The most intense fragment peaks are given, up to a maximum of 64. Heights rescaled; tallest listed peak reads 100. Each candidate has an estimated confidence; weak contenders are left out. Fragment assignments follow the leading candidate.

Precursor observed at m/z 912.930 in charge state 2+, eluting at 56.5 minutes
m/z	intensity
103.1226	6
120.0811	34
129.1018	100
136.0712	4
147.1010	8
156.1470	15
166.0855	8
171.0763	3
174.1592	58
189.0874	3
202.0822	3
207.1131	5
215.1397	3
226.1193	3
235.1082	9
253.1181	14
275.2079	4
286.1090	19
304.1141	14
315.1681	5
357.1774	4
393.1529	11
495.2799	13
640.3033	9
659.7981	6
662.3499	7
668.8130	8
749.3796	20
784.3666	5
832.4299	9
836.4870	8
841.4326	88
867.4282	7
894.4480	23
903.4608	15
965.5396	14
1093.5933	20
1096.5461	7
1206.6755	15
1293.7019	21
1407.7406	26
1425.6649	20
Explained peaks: y1 166.09; y2 253.12; b3 315.17; b6 662.35; b7 749.38; b10 1096.55; b14 1425.66; y2-H2O 235.11; b12-H2O++ 640.30; b13-H2O++ 668.81; Imm-F 120.08
Candidates:
#1 KGEVTFSPYSNSGAFSF [90%]
Theoretical neutral mass: 1823.8366 Da
Intensity explained: 21%
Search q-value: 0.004
Specificity: one end was not made by the enzyme

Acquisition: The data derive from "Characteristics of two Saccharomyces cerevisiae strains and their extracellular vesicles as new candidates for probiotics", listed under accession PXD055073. Derived from Saccharomyces cerevisiae. The study compares the probiotic properties of two Saccharomyces cerevisiae strains with a commercial probiotic yeast (S. boulardii) and characterises their extracellular vesicles. The vesicles were isolated by multistep filtration and their protein cargo was profiled by LC-MS/MS to find extracellular vesicle marker proteins. Conditions of this sample: material: extracellular vesicles. Enzyme used for proteolysis: trypsin. Which instrument? Q Exactive.